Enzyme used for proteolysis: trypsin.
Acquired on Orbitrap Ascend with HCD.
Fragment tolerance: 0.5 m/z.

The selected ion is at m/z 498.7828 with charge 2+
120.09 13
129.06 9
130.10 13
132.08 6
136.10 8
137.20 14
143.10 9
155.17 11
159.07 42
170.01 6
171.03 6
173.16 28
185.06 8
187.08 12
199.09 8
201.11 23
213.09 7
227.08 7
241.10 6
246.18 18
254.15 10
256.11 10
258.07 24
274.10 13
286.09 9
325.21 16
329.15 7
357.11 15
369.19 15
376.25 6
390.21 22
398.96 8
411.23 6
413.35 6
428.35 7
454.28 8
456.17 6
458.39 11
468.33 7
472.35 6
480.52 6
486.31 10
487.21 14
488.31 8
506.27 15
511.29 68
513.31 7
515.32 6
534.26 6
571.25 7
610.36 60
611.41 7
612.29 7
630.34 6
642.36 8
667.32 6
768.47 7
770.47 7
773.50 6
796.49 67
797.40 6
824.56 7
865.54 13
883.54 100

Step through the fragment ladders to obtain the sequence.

Precursor m/z 498.7828, charge 2+, neutral mass 995.551 Da.

y series, reading in from the C-terminus, initial value water plus a proton (19.018):
y(n) 155.17: +136.15 = a gap that this step does not resolve
y(n) 254.15: +98.98 = V
y(n) 325.21: +71.06 = A
y(n) 454.28: +129.07 = E
y(n) 511.29: +57.01 = G
y(n) 610.36: +99.07 = V
y(n) 796.49: +186.13 = W
y(n) 883.54: +87.05 = S
How far from the last y ion to MH+? 113.02 = L/I

b ions: N-terminus first, starting mass one proton (1.007):
b2 201.11: +200.10 = a gap (could be A + E, or L/I + S, or T + V, in either order)
b4 486.31: +285.20 = a gap (could be E + R, or V + W, in either order)

The steps fix LSWVGEAV[136.15 Da], where a mass stands for residues that they leave open. Leu and Ile weigh the same, so both are written L.

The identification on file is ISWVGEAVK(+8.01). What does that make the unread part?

136.15: K(+8.01), 136.109 by calculation
Peptide mass: 995.553 Da (calculated).

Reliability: confident, 99%
Annotation: 137.20 -> y1-H2O, 155.17 -> y1, 159.07 -> immonium W, 173.16 -> a2, 201.11 -> b2, 254.15 -> y2, 256.11 -> y5 2+, 325.21 -> y3, 369.19 -> b3-H2O, 454.28 -> y4, 468.33 -> b4-H2O, 486.31 -> b4, 511.29 -> y5, 515.32 -> a5, 610.36 -> y6, 611.41 -> y6 iso1, 796.49 -> y7, 797.40 -> y7 iso1, 824.56 -> b8-H2O, 883.54 -> y8